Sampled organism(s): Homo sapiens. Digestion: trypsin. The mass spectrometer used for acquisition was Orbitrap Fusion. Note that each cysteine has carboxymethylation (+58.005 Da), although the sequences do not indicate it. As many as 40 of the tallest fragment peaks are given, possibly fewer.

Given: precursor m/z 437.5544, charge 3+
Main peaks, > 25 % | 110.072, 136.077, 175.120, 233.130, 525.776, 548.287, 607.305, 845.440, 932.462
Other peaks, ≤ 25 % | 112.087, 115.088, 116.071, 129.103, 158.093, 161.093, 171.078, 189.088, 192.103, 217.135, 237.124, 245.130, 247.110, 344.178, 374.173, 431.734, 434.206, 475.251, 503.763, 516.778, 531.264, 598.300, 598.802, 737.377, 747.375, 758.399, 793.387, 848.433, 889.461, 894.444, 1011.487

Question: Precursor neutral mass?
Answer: Take the m/z, subtract 1.00728, multiply what remains by 3, and you get 1309.641 Da.

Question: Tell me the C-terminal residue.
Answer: R, arginine.

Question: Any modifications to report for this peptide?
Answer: No, none to report.

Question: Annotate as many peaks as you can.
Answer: {"112.087": "immonium R-NH3", "136.077": "immonium Y", "158.093": "y1-NH3", "161.093": "int TS-CO", "171.078": "int TS-H2O", "175.120": "y1", "189.088": "int TS", "217.135": "int PF-CO", "233.130": "a2", "245.130": "int PF", "374.173": "int PFE", "431.734": "y7 2+", "434.206": "y3-NH3", "475.251": "y8 2+", "525.776": "y9 2+", "531.264": "y4-NH3", "548.287": "y4", "598.300": "y10-H2O 2+", "598.802": "y10-H2O 2+ M+1", "607.305": "y10 2+", "758.399": "y6-NH3", "845.440": "y7-NH3", "932.462": "y8-NH3"}

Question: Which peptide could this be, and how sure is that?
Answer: PYTSSARPFER [99%]

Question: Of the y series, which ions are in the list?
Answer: y1, y4, y7, y8, y9 and y10.

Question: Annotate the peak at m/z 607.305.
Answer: The identity of the m/z 607.305 peak is y10 2+: the last 10 residues (YTSSARPFER), charge 2+.

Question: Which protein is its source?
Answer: Tight junction protein 1 (TJP1, Q07157), residues 1531 to 1541.

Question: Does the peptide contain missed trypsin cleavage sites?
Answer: No.